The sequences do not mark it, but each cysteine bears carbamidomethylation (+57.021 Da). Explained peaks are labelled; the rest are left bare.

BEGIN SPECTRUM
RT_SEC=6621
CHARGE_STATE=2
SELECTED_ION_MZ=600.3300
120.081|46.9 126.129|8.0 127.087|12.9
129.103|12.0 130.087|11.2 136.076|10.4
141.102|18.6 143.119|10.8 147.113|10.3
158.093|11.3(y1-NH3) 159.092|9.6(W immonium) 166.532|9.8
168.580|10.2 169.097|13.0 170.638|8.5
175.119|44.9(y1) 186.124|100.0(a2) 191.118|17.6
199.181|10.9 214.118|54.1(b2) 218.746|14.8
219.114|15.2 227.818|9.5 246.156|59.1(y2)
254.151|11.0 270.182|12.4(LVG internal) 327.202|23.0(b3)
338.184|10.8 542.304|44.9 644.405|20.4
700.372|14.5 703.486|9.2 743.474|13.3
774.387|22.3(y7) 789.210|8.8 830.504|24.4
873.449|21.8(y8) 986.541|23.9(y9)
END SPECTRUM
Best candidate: NVLVGLGWDAR - 99%
PTMs: none
Formula: C54H86N16O15
Calculated mass: 1198.6459 Da
Error: -0.3 ppm
Intensity explained: 48%
Bond coverage: 5 of 10
Measured neutral mass: 1198.645 Da
Order not shown by the fragments: N1-V2, G5-D9

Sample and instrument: The study covers Candida albicans and Proteus mirabilis HI4320. Recorded for this sample: strain: HI4320; medium: KBM cell culture medium; treatment: none (unconditioned medium); time: 5 h. The proteins were cleaved with trypsin. Instrument of acquisition: Q Exactive HF.